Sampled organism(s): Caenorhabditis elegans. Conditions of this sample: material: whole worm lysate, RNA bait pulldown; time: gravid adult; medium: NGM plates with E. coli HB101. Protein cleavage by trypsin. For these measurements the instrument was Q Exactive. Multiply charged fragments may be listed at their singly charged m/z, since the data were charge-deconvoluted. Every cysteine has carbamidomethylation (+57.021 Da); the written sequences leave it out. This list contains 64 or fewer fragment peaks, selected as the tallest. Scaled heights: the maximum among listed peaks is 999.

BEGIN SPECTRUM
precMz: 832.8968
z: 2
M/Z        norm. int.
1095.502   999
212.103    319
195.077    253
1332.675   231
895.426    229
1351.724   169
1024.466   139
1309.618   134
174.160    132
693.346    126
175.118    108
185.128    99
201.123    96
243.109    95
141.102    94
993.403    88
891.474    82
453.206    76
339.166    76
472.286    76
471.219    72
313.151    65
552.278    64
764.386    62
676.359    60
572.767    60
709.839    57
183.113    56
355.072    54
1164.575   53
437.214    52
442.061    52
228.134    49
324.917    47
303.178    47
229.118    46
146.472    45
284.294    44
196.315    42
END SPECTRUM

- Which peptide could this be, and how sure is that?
  EVQNVAEMAFGWQR [0.99]

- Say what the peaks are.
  {"y1": 175.118, "a2": 201.123, "internal-VQ": 228.134, "b2": 229.118, "internal-QN": 243.109, "y2": 303.178, "b3-H2O": 339.166, "b4-H2O": 453.206, "b4": 471.219, "b5-H2O": 552.278, "y5": 693.346, "y12-H2O^2+": 709.839, "y6": 764.386, "y7": 895.426, "y8": 1024.466, "y9": 1095.502}

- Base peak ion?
  The identity of the m/z 1095.502 peak is y9: the last 9 residues (AEMAFGWQR), charge 1+.

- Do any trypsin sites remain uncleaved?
  There are none.